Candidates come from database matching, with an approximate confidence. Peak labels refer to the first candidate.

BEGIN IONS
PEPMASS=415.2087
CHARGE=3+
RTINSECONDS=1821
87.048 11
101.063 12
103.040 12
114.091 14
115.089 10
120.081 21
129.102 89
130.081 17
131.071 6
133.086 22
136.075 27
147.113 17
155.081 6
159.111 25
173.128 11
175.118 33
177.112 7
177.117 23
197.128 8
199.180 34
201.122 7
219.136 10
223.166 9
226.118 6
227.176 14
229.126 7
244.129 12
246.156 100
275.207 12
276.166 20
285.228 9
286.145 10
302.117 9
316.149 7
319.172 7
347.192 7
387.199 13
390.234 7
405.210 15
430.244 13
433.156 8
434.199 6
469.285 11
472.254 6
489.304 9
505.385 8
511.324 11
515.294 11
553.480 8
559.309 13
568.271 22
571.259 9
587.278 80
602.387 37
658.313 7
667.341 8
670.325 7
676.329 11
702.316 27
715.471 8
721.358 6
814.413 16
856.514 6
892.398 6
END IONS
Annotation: y1 +R 175.118, y3 +ET 405.210, y4 +Y 568.271, y5 +V 667.341, b2 +KF 276.166, b4 +PG 430.244, y3-H2O 387.199, immonium F 120.081, immonium Y 136.075
Best match: KFPGM(ox)VYETR
P(correct): 99%
Modified residues: oxidation on M5; Formula: C56H86N14O16S; Calculated mass: 1242.6067 Da; Bond coverage: 6 of 9; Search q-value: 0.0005; Neutral mass: 1242.604 Da
Probable co-eluting peptide: GVVSEVVHDSGR [z=3] - y3 319.172, y4 434.199, y5 571.259, y6 670.325

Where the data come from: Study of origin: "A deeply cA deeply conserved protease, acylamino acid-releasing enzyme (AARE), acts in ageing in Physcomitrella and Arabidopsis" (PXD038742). Recorded for this sample: organism: Physcomitrella patens. The peptides come from proteins digested with trypsin. The instrument used was Q Exactive.